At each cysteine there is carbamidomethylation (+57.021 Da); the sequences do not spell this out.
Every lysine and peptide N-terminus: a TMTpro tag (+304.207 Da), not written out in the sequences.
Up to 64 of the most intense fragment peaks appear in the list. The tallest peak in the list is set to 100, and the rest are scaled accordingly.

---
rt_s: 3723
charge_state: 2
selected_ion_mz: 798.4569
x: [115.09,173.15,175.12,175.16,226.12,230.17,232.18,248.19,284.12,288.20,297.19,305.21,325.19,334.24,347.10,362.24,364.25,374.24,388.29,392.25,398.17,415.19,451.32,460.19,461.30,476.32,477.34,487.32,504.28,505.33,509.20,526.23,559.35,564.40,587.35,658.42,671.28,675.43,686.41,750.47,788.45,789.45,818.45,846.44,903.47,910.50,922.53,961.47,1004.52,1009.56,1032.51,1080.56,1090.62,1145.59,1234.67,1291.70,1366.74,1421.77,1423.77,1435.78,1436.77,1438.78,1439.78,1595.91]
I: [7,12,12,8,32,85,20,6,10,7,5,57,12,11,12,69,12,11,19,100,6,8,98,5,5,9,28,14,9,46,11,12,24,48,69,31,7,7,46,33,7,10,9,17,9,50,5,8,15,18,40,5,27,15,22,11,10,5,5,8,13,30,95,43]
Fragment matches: 305.21: intact tag, 325.19: int PQV, 334.24: a1, 347.10: int CGE, 362.24: b1, 451.32: y1, 460.19: int CGEL, 559.35: a3, 564.40: y2, 587.35: b3, 658.42: a4, 671.28: int PQVCGE, 675.43: y3-H2O, 686.41: b4, 750.47: y4, 789.45: p-H2O(2+), 818.45: a5, 846.44: b5, 903.47: b6, 910.50: y5, 1004.52: a7, 1009.56: y6, 1032.51: b7, 1145.59: b8, 1234.67: y8, 1595.91: p
Proposed peptides:
1) GPQVCGELK | 99%
Modified residues: only the fixed ones | Elemental formula: C57[13C]14H120N14[15N]4O20S | Calculated mass: 1594.8998 Da | Error: -0.4 ppm | Explained intensity: 52% | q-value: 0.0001 | Protein: AHNAK nucleoprotein (Ahnak, E9Q616) | Protein positions: 5206-5214 | Neutral mass: 1594.899 Da | Residues the ladder does not order: P2-Q3

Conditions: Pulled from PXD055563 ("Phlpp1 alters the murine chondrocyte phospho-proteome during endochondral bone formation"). The sample is from Mus musculus. Experimental condition: material: chondrocytes; extract: total protein (unenriched); fraction: 04. The proteins were cleaved with trypsin. Source instrument: Orbitrap Fusion Lumos.